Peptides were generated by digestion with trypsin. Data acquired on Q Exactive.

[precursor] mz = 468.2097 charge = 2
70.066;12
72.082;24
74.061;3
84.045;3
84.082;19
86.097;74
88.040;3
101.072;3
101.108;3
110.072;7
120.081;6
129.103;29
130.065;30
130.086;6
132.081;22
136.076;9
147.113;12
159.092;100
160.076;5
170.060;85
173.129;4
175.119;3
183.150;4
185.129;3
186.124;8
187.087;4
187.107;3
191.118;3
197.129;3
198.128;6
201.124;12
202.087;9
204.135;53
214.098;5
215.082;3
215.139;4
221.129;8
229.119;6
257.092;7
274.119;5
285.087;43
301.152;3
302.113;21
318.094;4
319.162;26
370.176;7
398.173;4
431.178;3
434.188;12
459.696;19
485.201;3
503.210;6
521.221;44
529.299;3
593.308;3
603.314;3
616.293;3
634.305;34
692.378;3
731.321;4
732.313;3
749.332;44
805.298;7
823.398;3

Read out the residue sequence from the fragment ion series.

Precursor neutral mass is 934.405 Da (m/z 468.2097, charge state 2+).

Here is the y series, read from the C-terminus and starting from water plus a proton (19.018):
y1 147.113: +128.095 = K
y2 204.135: +57.022 = G
y3 319.162: +115.027 = D
y4 434.188: +115.026 = D
y5 521.221: +87.033 = S
y6 634.305: +113.084 = L/I
y7 749.332: +115.027 = D
Mass difference, last y ion to MH+: 186.08 = W

The assignment is WDISDDGK, and calculation gives its mass as 934.403 Da. The ladders do not distinguish L from I.

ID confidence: confident, 99%
Peak labels:
ion	m/z
y(1)	147.11
y(2)	204.14
y(3)	319.16
y(4)	434.19
y(5)	521.22
y(6)	634.31
y(7)	749.33
b(2)	302.11
y(1)-H2O	129.10
y(1)-NH3	130.09
y(2)-H2O	186.12
y(2)-NH3	187.11
y(3)-H2O	301.15
y(5)-H2O	503.21
y(6)-H2O	616.29
y(7)-H2O	731.32
a(2)	274.12
precursor-NH3++	459.70
internal-IS-CO	173.13
internal-IS	201.12
internal-DI	229.12
internal-SDD	318.09
internal-DISD	431.18
imm K-NH3	84.08
imm L/I	86.10
imm D	88.04
imm K	101.11
imm W	159.09
y(7)-H2O iso1	732.31